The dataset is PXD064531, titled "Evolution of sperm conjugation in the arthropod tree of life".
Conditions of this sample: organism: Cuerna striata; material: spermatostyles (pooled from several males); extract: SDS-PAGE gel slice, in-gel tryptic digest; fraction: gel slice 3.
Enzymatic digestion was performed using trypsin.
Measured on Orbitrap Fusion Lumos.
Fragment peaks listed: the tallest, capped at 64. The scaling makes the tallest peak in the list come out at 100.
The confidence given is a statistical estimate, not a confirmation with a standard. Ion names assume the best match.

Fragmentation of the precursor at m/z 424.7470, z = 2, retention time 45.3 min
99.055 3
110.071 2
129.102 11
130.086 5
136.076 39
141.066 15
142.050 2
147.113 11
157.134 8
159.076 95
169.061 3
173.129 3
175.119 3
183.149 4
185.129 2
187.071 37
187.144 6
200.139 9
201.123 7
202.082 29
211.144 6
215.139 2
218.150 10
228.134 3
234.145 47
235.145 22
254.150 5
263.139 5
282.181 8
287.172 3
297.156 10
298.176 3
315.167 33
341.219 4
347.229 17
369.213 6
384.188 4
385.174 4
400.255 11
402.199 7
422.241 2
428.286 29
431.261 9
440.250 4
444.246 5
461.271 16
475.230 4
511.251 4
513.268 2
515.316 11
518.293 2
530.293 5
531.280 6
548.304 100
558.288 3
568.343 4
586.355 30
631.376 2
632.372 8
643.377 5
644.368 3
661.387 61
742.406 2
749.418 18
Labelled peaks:
129.102: y1-H2O+
130.086: y1-NH3+
136.076: Y immonium
147.113: y1+
200.139: y2-H2O+
201.123: y2-NH3+
218.150: y2+
235.145: a2+
263.139: b2+
282.181: int. PLA
298.176: int. SPL
369.213: int. ASPL
428.286: y4+
515.316: y5+
568.343: y6-H2O+
586.355: y6+
749.418: y7+
ID: VYASPLAK
Match confidence: 99%
Not ruled out: -
Chemical formula: C40H65N9O11; Calculated mass: 847.4804 Da; Protein match: Acetyltransferase component of pyruvate dehydrogenase complex (g.26865, A0A1B6FFH6); Protein positions: 239-246; Order not shown by the fragments: P5-L6
Likely co-fragmented peptide: DALSNISK [z=2] - b2+ 187.071, y2+ 234.145, y3+ 347.229, y4+ 461.271, y5+ 548.304, y6+ 661.387